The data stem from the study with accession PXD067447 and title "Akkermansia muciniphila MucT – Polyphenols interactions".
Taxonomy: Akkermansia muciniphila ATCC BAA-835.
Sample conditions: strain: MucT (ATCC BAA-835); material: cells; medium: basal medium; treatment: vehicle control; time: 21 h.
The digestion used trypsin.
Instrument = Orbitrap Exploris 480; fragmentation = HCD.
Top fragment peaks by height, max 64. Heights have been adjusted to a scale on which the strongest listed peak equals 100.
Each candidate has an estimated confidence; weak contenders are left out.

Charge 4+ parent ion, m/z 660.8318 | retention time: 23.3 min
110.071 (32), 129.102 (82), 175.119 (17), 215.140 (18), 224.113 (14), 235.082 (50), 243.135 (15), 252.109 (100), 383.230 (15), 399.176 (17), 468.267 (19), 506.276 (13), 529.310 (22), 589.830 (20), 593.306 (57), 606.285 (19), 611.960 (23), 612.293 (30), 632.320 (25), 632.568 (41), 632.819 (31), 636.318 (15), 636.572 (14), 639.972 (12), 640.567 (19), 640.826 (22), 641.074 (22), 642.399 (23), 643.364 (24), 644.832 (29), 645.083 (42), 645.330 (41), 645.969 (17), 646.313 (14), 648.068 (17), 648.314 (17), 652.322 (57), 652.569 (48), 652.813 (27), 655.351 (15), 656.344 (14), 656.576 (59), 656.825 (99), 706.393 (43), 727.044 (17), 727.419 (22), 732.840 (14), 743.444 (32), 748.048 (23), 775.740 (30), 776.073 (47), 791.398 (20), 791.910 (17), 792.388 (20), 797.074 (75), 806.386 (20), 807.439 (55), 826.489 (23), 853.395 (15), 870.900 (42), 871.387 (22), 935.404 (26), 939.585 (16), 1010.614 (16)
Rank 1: NHFYRFPGVDNDKDKTLSAM[+15.9949]LR [90%]
Calculated monoisotopic mass: 2639.2915 Da; Share of listed intensity explained: 54%; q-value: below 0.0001; Protein match: Tetratricopeptide TPR_2 repeat protein (Amuc_0544, B2UP12); Protein's organism: Akkermansia muciniphila; Precursor neutral mass: 2639.298 Da
Identified fragments:
110.071,imm. H
175.119,y1
224.113,a2
235.082,b2-17
252.109,b2
399.176,b3
468.267,y8^2+
506.276,y4
529.310,y5-64
589.830,y10^2+
593.306,y5
611.960,b15^3+
612.293,b15^3+ 13C
632.320,y21^4+
632.568,y21^4+ 13C
632.819,y21^4+ 13C2
644.832,precursor-64^4+
645.083,precursor-64^4+ 13C
645.330,precursor-64^4+ 13C2
656.576,precursor-17^4+
656.825,precursor-17^4+ 13C
706.393,y6
743.444,y7-64
748.048,y19^3+
797.074,y20^3+
807.439,y7
853.395,b14^2+